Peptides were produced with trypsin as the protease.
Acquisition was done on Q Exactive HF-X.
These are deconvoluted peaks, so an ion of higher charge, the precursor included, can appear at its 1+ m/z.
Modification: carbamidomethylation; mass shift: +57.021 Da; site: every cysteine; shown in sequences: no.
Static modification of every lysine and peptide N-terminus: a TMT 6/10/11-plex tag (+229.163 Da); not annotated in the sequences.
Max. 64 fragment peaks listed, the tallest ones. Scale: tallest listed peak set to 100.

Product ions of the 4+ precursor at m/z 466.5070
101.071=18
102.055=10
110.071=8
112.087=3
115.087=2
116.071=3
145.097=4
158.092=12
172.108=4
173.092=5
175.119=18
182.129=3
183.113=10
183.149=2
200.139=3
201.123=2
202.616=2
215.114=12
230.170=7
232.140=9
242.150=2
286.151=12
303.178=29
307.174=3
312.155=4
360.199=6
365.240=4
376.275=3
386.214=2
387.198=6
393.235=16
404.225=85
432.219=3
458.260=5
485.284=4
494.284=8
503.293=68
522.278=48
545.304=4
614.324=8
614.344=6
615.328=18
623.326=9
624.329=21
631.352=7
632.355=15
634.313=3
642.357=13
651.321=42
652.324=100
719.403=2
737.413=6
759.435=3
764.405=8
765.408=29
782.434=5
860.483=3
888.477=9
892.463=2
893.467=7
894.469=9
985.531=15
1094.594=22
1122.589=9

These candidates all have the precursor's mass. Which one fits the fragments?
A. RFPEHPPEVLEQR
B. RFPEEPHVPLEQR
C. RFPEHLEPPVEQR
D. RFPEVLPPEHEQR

Chosen: B (RFPEEPHVPLEQR). Matched b and y ion counts: 5 for A, 9 for B, 4 for C and 4 for D.

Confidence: 99%
Peaks accounted for:
101.071 → Imm-Q
102.055 → Imm-E
110.071 → Imm-H
112.087 → Imm-R-NH3
158.092 → y1-NH3
175.119 → y1
230.170 → tag ion
286.151 → y2-NH3
303.178 → y2
432.219 → y3
545.304 → y4
642.357 → y5
759.435 → b4
860.483 → a5
888.477 → b5
985.531 → b6
1094.594 → a7
1122.589 → b7